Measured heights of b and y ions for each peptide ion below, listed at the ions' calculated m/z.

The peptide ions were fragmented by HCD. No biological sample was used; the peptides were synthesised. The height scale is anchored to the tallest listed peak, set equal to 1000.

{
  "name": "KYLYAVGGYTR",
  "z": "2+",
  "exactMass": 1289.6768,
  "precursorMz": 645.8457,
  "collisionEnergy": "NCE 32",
  "Mz": [999.526, 886.442, 723.378, 1162.589, 553.273, 652.341, 292.166, 405.250, 175.119, 568.313, 639.350, 496.251, 738.419, 276.167, 439.230],
  "intensity": [1000, 970, 690, 590, 470, 420, 170, 160, 100, 80, 80, 70, 50, 20, 10],
  "ion": ["y9", "y8", "y7", "y10", "y5", "y6", "b2", "b3", "y1", "b4", "b5", "y4", "b6", "y2", "y3"]
}

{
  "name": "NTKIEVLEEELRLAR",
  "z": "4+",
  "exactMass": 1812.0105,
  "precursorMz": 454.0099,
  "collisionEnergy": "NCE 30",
  "Mz": [508.280, 564.822, 443.759, 614.356, 685.388, 586.320, 678.878, 175.119, 314.716, 379.238, 344.193, 457.277, 359.240, 735.420, 246.156, 376.884, 523.294, 798.472, 799.467],
  "intensity": [1000, 700, 290, 280, 180, 130, 100, 80, 70, 70, 60, 60, 50, 50, 30, 30, 30, 20, 20],
  "ion": ["y8^2", "y9^2", "y7^2", "y10^2", "b6", "b5", "y11^2", "y1", "y5^2", "y6^2", "b3", "b4", "y3", "y12^2", "y2", "y9^3", "b13^3", "b7", "y13^2"]
}

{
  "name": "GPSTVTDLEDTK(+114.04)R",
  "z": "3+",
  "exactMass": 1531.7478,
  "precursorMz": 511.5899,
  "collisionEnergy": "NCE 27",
  "Mz": [633.331, 762.374, 518.305, 1091.533, 658.304, 875.458, 155.081, 689.844, 771.388, 990.485, 438.233, 546.270, 417.257, 442.230, 175.119, 595.804, 381.691],
  "intensity": [1000, 790, 450, 320, 300, 300, 280, 280, 220, 220, 200, 200, 180, 150, 140, 120, 100],
  "ion": ["y4", "y5", "y3", "y8", "b7", "y6", "b2", "y11^2", "b8", "y7", "y6^2", "y8^2", "y2", "b5", "y1", "y9^2", "y5^2"]
}

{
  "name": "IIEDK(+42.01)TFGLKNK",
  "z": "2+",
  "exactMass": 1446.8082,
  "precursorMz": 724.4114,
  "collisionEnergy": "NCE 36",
  "Mz": [1221.647, 261.156, 227.175, 559.356, 807.472, 706.425, 389.251, 1092.605, 977.578, 147.113, 611.327, 667.869, 502.335, 1334.731, 489.293, 546.806, 356.218, 946.488],
  "intensity": [1000, 620, 600, 600, 590, 560, 510, 510, 430, 290, 230, 180, 150, 130, 120, 70, 60, 60],
  "ion": ["y10", "y2", "b2", "y5", "y7", "y6", "y3", "y9", "y8", "y1", "y10^2", "y11^2", "y4", "y11", "y8^2", "y9^2", "b3", "b8"]
}

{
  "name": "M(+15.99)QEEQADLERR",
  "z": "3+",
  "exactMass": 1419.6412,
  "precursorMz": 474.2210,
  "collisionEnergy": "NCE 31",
  "Mz": [573.281, 508.760, 287.177, 444.238, 380.209, 637.310, 166.114, 331.220, 175.119, 276.101, 344.690, 405.144, 460.263, 688.374, 534.186, 759.411],
  "intensity": [1000, 740, 570, 340, 250, 250, 150, 130, 120, 90, 90, 40, 20, 20, 10, 10],
  "ion": ["y9^2", "y8^2", "y4^2", "y7^2", "y6^2", "y10^2", "y2^2", "y2", "y1", "b2", "y5^2", "b3", "y3", "y5", "b4", "y6"]
}

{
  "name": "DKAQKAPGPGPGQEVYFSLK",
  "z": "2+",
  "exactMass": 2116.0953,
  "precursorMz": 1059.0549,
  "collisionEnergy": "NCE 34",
  "Mz": [642.357, 1475.753, 571.320, 494.297, 315.166, 347.229, 657.361, 443.225, 738.380, 1321.679, 147.113, 244.129, 1167.604, 260.197, 756.429, 1378.700, 885.472, 661.343, 681.344, 796.431, 1001.541, 1224.626, 730.878, 773.899, 937.494, 1070.552, 837.946, 893.484, 950.505, 1013.530, 584.306, 616.823, 812.410, 929.460, 986.002, 1361.681, 1546.790],
  "intensity": [1000, 646, 456, 418, 405, 380, 367, 316, 316, 316, 304, 266, 240, 190, 190, 190, 177, 127, 114, 114, 89, 89, 76, 63, 63, 63, 51, 51, 51, 51, 38, 38, 38, 38, 38, 38, 38],
  "ion": ["b6", "y14", "b5", "y4", "b3", "y3", "y5", "b4", "y14^2", "y12", "y1", "b2", "y10", "y2", "y6", "y13", "y7", "y12^2", "b14^2", "b8", "y19^2", "y11", "b15^2", "y15^2", "y18^2", "y9", "y16^2", "b9", "b10", "y8", "y10^2", "b13^2", "b16^2", "b18^2", "b19^2", "b14", "y15"]
}

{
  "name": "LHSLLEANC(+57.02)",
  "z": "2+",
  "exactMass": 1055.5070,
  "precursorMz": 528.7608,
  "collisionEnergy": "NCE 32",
  "Mz": [179.048, 693.393, 251.150, 564.350, 764.430, 293.091, 338.182, 451.266, 878.473, 364.129, 347.200, 382.719],
  "intensity": [1000, 520, 420, 410, 380, 320, 310, 300, 130, 60, 40, 40],
  "ion": ["y1", "b6", "b2", "b5", "b7", "y2", "b3", "b4", "b8", "y3", "b6^2", "b7^2"]
}

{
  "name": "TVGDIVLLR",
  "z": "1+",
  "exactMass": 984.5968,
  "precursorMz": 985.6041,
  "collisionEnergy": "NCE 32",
  "Mz": [613.440, 175.119, 373.172, 486.256, 585.324, 201.123, 401.287, 288.203, 500.355, 698.408, 728.466, 785.488, 258.145, 884.556],
  "intensity": [1000, 400, 180, 140, 130, 70, 60, 50, 50, 40, 40, 30, 20, 20],
  "ion": ["y5", "y1", "b4", "b5", "b6", "b2", "y3", "y2", "y4", "b7", "y6", "y7", "b3", "y8"]
}

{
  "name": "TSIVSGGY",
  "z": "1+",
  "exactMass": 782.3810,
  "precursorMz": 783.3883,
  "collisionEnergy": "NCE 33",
  "Mz": [302.171, 239.103, 383.156, 189.087, 401.239, 182.081, 296.124, 482.225],
  "intensity": [1000, 370, 370, 348, 304, 283, 283, 283],
  "ion": ["b3", "y2", "y4", "b2", "b4", "y1", "y3", "y5"]
}

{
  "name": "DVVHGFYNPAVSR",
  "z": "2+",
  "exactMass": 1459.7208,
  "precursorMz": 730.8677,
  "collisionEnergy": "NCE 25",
  "Mz": [574.286, 1010.505, 623.820, 451.230, 1147.564, 806.416, 215.103, 673.354, 953.484, 508.251, 643.352, 655.320, 529.309, 262.151, 818.383, 932.426, 1199.584, 314.171, 175.119, 361.219],
  "intensity": [1000, 570, 280, 250, 160, 150, 130, 120, 120, 110, 90, 90, 70, 40, 40, 40, 40, 30, 20, 20],
  "ion": ["y10^2", "y9", "y11^2", "b4", "y10", "y7", "b2", "y12^2", "y8", "b5", "y6", "b6", "y5", "y2", "b7", "b8", "b11", "b3", "y1", "y3"]
}